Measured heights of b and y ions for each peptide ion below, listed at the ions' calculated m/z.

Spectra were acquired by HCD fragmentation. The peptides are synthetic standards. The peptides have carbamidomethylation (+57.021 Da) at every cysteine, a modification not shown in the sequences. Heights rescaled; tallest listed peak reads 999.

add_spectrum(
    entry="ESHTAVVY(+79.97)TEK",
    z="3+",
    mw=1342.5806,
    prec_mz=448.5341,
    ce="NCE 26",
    data=[(147.113, 70, "y1"), (263.616, 20, "b5++"), (276.155, 50, "y2"), (354.141, 20, "b3"), (360.154, 320, "y5++"), (377.203, 170, "y3"), (409.688, 40, "y6++"), (455.188, 40, "b4"), (526.226, 180, "b5"), (607.776, 20, "y10++"), (620.233, 999, "y4"), (625.294, 270, "b6"), (719.301, 659, "y5"), (724.362, 30, "b7"), (818.370, 60, "y6")]
)

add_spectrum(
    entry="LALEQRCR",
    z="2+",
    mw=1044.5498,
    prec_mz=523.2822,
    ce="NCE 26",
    data=[(175.119, 330, "y1"), (185.128, 310, "b2"), (298.213, 110, "b3"), (310.158, 999, "y4++"), (335.150, 120, "y2"), (374.680, 30, "y5++"), (427.255, 70, "b4"), (431.222, 230, "y6++"), (436.226, 20, "b7++"), (466.740, 180, "y7++"), (491.251, 80, "y3"), (619.309, 70, "y4"), (711.415, 80, "b6"), (748.352, 30, "y5"), (871.445, 240, "b7")]
)

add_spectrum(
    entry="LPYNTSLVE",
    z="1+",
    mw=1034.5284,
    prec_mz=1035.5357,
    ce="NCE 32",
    data=[(211.144, 376, "b2"), (247.129, 101, "y2"), (374.207, 362, "b3"), (488.250, 666, "b4"), (589.298, 521, "b5"), (676.330, 999, "b6"), (789.414, 420, "b7"), (888.483, 246, "b8"), (922.452, 188, "y8")]
)

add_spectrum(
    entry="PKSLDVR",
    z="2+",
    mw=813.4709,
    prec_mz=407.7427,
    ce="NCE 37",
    data=[(175.119, 180, "y1"), (226.155, 80, "b2"), (274.187, 999, "y2"), (313.187, 10, "b3"), (389.214, 30, "y3"), (502.298, 30, "y4"), (589.330, 340, "y5"), (717.425, 160, "y6")]
)

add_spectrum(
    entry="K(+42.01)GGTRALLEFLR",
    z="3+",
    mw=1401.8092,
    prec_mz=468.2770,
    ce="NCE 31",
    data=[(175.119, 60, "y1"), (228.134, 10, "b2"), (271.656, 20, "b5++"), (288.203, 20, "y2"), (307.174, 40, "b6++"), (363.716, 30, "b7++"), (435.271, 90, "y3"), (559.838, 20, "y9++"), (564.314, 130, "y4"), (588.348, 220, "y10++"), (613.342, 50, "b6"), (616.859, 999, "y11++"), (677.398, 90, "y5"), (726.426, 60, "b7"), (790.482, 20, "y6"), (839.510, 10, "b8"), (861.519, 20, "y7"), (968.552, 10, "b9")]
)

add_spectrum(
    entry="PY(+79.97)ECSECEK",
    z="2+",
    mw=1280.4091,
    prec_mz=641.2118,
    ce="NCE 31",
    data=[(147.113, 509, "y1"), (276.155, 270, "y2"), (341.090, 999, "b2"), (436.186, 619, "y3"), (470.132, 569, "b3"), (565.229, 130, "y4"), (630.163, 430, "b4"), (652.261, 350, "y5"), (717.195, 200, "b5"), (812.291, 440, "y6"), (846.238, 430, "b6"), (941.334, 909, "y7"), (1006.268, 180, "b7"), (1135.311, 150, "b8"), (1184.364, 879, "y8")]
)

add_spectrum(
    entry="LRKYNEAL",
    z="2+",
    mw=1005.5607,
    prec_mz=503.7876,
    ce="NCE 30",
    data=[(132.102, 270, "y1"), (203.139, 180, "y2"), (270.192, 90, "b2"), (332.182, 10, "y3"), (338.200, 50, "b5++"), (398.287, 60, "b3"), (402.722, 220, "b6++"), (438.240, 999, "b7++"), (447.246, 280, "y7++"), (561.351, 80, "b4"), (675.394, 150, "b5"), (737.383, 20, "y6"), (804.436, 270, "b6"), (875.473, 160, "b7")]
)

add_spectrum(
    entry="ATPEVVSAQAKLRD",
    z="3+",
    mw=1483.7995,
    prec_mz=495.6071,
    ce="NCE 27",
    data=[(134.045, 42, "y1"), (173.092, 250, "b2"), (403.230, 42, "y3"), (444.749, 125, "y8++"), (494.283, 291, "y9++"), (543.817, 583, "y10++"), (602.362, 83, "y5"), (608.338, 333, "y11++"), (656.865, 999, "y12++"), (888.490, 125, "y8"), (987.558, 42, "y9")]
)

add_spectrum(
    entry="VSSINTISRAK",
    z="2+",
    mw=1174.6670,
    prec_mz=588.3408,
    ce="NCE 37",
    data=[(147.113, 50, "y1"), (187.108, 170, "b2"), (218.150, 30, "y2"), (274.140, 90, "b3"), (338.211, 10, "y6++"), (374.251, 60, "y3"), (387.224, 20, "b4"), (395.233, 80, "y7++"), (451.775, 50, "y8++"), (461.283, 300, "y4"), (495.291, 60, "y9++"), (538.807, 110, "y10++"), (574.367, 320, "y5"), (675.415, 430, "y6"), (789.458, 999, "y7"), (902.542, 160, "y8"), (958.532, 20, "b9"), (989.574, 250, "y9"), (1076.606, 200, "y10")]
)

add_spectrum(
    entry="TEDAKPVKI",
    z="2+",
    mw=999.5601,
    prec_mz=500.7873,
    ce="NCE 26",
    data=[(132.102, 130, "y1"), (231.098, 889, "b2"), (260.197, 260, "y2"), (328.229, 20, "y6++"), (346.124, 310, "b3"), (385.742, 270, "y7++"), (417.162, 190, "b4"), (435.240, 529, "b8++"), (450.263, 190, "y8++"), (456.318, 350, "y4"), (545.257, 90, "b5"), (584.413, 130, "y5"), (642.309, 20, "b6"), (655.450, 240, "y6"), (741.378, 400, "b7"), (770.477, 999, "y7"), (869.473, 120, "b8"), (899.520, 60, "y8")]
)